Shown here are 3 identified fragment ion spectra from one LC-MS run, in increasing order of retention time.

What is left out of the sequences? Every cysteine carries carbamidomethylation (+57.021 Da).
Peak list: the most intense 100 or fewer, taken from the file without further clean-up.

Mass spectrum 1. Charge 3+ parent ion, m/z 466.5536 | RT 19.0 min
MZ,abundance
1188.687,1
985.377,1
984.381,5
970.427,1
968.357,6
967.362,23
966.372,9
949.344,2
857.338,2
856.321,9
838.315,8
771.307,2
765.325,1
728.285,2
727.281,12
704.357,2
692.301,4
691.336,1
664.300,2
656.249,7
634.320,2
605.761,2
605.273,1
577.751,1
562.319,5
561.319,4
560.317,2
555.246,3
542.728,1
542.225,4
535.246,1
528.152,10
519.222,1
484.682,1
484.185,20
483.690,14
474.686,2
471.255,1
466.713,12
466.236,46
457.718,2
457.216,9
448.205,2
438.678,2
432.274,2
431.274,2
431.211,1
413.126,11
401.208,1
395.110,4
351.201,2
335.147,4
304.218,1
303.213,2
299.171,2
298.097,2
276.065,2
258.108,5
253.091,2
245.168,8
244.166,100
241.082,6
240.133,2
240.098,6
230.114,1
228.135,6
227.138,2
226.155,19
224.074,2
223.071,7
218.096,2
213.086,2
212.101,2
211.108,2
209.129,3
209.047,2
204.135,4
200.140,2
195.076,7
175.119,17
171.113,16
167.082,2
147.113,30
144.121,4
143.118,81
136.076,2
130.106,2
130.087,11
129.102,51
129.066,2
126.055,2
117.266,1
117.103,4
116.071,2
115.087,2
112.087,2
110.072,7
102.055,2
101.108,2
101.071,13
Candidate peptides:
1. AVQEAKDHCDPK (99%)
Mods: only the fixed ones
Chemical formula: C57H92N18O21S
Share of listed intensity explained: 52%
Backbone bonds with an ion: 6 of 11
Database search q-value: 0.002
Marked peaks: 101.071 Q immonium, 101.108 K immonium, 102.055 E immonium, 110.072 H immonium, 129.102 y1-H2O, 130.087 y1-NH3, 130.106 y1-H2O isotope, 143.118 a2, 144.121 a2 isotope, 147.113 y1, 171.113 b2, 226.155 y2-H2O, 227.138 y2-NH3, 244.166 y2, 245.168 y2 isotope, 299.171 b3, 413.126 int DHC, 431.211 b8-H2O++, 519.222 y4, 528.152 int DHCD, 577.751 b10++, 605.273 y10-H2O++, 605.761 y10-NH3++, 771.307 y6

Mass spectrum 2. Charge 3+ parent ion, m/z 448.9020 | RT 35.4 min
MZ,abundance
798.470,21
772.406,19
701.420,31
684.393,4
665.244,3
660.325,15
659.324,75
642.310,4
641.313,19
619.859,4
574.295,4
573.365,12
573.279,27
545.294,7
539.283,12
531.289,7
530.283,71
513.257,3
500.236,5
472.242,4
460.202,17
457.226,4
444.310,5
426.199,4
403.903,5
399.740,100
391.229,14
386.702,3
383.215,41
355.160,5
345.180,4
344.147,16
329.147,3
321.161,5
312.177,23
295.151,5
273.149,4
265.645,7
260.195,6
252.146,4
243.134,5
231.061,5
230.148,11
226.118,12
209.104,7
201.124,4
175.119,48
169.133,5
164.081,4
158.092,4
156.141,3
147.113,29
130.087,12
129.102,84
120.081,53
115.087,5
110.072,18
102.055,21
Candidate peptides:
1. TKDDIIEFAHR (99%)
Mods: none
Chemical formula: C59H93N17O19
Share of listed intensity explained: 57%
Backbone bonds with an ion: 9 of 10
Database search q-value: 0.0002
Marked peaks: 102.055 E immonium, 110.072 H immonium, 120.081 F immonium, 158.092 y1-NH3, 175.119 y1, 209.104 int AH, 230.148 b2, 231.061 int DD, 243.134 int IE, 265.645 y4++, 295.151 y2-NH3, 312.177 y2, 321.161 y5-H2O++, 344.147 int DDI, 345.180 b3, 383.215 y3, 386.702 y6++, 457.226 int DDII, 460.202 b4, 472.242 int KDDI, 513.257 y4-NH3, 530.283 y4, 531.289 y4 isotope, 545.294 a5, 573.279 b5, 641.313 y5-H2O, 659.324 y5, 660.325 y5 isotope, 772.406 y6

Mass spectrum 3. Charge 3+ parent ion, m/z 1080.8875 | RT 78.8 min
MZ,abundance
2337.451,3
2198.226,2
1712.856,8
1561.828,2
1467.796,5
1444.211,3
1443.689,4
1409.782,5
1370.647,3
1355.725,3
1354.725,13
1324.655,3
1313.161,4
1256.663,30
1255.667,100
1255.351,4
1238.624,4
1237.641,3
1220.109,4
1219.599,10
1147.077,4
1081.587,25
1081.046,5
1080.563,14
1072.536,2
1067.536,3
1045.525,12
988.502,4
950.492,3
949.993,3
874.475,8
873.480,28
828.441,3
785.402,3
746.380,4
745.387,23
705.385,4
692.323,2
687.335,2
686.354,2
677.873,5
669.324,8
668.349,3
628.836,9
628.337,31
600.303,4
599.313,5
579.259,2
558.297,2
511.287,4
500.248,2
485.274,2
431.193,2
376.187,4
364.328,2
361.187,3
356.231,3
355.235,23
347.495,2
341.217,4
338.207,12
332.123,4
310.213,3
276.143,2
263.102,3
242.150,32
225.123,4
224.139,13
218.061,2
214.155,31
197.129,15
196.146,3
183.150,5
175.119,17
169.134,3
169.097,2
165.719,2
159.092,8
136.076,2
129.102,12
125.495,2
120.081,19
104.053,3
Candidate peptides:
1. QLIFDSVFSASFWGGMLVPIGDKPSSIADR (90%)
Mods: none
Chemical formula: C149H226N36O43S
Share of listed intensity explained: 74%
Backbone bonds with an ion: 14 of 29
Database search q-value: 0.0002
Marked peaks: 104.053 M immonium, 120.081 F immonium, 159.092 W immonium, 169.134 int VP-CO, 175.119 y1, 197.129 int VP, 214.155 a2, 224.139 b2-H2O, 225.123 b2-NH3, 242.150 b2, 263.102 int FD, 310.213 int LVP, 338.207 b3-NH3, 355.235 b3, 361.187 y3, 376.187 int IFD, 485.274 b4-NH3, 511.287 int PIGDK, 599.313 b5-H2O, 600.303 b5-NH3, 628.337 y12++, 628.836 y12++ isotope, 677.873 y13++, 686.354 b6-H2O, 687.335 b6-NH3, 745.387 y7, 828.441 y16++, 873.480 y8, 949.993 y18++, 950.492 y18++ isotope, 988.502 y9, 1045.525 y10, 1219.599 y23++, 1220.109 y23++ isotope, 1237.641 y12-H2O, 1238.624 y12-NH3, 1255.667 y12, 1256.663 y12 isotope, 1324.655 b12-H2O, 1354.725 y13, 1355.725 y13 isotope, 1443.689 y27++, 1467.796 y14

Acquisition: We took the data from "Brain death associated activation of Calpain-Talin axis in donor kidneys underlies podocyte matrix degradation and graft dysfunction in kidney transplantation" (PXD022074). organism=Homo sapiens. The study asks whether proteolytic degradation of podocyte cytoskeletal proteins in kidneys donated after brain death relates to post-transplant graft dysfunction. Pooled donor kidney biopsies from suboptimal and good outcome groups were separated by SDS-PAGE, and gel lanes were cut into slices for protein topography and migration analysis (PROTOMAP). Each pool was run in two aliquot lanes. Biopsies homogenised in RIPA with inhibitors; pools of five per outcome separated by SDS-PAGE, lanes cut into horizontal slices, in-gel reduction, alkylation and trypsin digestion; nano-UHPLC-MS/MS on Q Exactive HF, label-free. The sample: run type: fraction series; material: kidney cortex biopsy, pooled; fraction: gel slice 13. Proteins were cut into peptides with trypsin. MS instrument: Q Exactive HF.